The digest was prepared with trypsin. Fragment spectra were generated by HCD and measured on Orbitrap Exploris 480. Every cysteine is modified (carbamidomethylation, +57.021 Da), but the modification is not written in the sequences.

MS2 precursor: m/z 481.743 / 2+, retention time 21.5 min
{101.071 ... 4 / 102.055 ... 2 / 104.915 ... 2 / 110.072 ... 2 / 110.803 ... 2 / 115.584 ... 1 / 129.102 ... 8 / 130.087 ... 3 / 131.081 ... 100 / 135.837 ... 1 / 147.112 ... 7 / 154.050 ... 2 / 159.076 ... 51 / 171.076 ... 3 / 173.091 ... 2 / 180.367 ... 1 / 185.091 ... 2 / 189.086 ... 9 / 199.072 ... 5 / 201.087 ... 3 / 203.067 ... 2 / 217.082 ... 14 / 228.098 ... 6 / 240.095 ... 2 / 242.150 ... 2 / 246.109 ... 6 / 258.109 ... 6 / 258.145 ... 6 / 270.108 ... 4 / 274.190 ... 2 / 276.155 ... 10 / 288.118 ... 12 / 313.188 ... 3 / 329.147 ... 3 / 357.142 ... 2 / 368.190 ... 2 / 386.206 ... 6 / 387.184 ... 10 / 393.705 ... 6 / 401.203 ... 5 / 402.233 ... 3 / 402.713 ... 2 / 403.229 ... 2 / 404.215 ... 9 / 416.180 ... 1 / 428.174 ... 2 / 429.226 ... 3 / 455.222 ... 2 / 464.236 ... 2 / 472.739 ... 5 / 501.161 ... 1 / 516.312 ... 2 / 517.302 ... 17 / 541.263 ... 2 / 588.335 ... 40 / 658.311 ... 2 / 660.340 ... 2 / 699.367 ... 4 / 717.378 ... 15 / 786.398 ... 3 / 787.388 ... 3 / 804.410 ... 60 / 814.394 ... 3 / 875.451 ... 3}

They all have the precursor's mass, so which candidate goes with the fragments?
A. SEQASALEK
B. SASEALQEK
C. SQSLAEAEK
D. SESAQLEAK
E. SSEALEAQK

B = SASEALQEK.

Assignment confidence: confident, 99%
Marked peaks: immonium Q (101.071), immonium E (102.055), y1-H2O+ (129.102), y1-NH3+ (130.087), a2+ (131.081), y1+ (147.112), b2+ (159.076), int. EA-CO (173.091), int. SE-CO (189.086), int. SE-H2O (199.072), int. EA (201.087), int. SE (217.082), b3-H2O+ (228.098), int. LQ (242.150), b3+ (246.109), int. QE (258.109), y2-H2O+ (258.145), int. ASE-H2O (270.108), y2+ (276.155), int. ASE (288.118), int. ALQ (313.188), b4-H2O+ (357.142), y3-H2O+ (386.206), y3-NH3+ (387.184), y7-H2O++ (393.705), int. SEAL (401.203), y7++ (402.713), y3+ (404.215), b5-H2O+ (428.174), y8-H2O++ (429.226), prec-H2O++ (472.739), y4+ (517.302), b6-H2O+ (541.263), y5+ (588.335), y6-H2O+ (699.367), y6+ (717.378), y7-H2O+ (786.398), y7-NH3+ (787.388), y7+ (804.410), y8+ (875.451)